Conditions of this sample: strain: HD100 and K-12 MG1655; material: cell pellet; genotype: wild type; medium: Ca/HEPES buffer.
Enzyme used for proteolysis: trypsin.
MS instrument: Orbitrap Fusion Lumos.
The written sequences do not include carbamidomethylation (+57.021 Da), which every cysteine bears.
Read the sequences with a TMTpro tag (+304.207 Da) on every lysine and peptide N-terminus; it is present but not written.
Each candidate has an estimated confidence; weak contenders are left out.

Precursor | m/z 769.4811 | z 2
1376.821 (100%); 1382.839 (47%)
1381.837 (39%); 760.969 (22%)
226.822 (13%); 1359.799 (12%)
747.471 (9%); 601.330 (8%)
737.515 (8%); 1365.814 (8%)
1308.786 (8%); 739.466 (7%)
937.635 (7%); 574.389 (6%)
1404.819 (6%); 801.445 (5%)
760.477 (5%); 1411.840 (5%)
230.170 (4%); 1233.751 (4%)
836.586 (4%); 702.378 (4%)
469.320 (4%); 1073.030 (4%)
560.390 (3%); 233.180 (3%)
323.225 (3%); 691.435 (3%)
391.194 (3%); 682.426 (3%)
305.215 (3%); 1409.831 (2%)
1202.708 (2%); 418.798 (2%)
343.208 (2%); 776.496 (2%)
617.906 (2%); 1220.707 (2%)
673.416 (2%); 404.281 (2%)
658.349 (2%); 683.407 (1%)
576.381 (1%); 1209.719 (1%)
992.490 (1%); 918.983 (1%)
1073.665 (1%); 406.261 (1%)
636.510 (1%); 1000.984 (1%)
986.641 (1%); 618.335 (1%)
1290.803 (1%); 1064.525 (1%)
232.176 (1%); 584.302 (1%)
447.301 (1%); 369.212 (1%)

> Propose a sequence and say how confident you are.
KVTPISER, near certain

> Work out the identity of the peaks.
391.194 is y3 | 601.330 is y5 | 702.378 is y6 | 801.445 is y7 | 737.515 is b1 | 836.586 is b2 | 937.635 is b3 | 574.389 is b5^2 | 617.906 is b6^2 | 682.426 is b7^2 | 584.302 is y5-NH3 | 673.416 is b7-H2O^2 | 760.477 is parent-H2O^2 | 760.969 is parent-NH3^2 | 305.215 is whole tag

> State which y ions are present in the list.
y3, y5, y6 and y7.

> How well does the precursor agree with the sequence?
With a calculated m/z of 769.4815, the error comes to -0.5 ppm.

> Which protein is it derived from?
Citrate synthase (cit, Q6MK98), residues 380 to 387.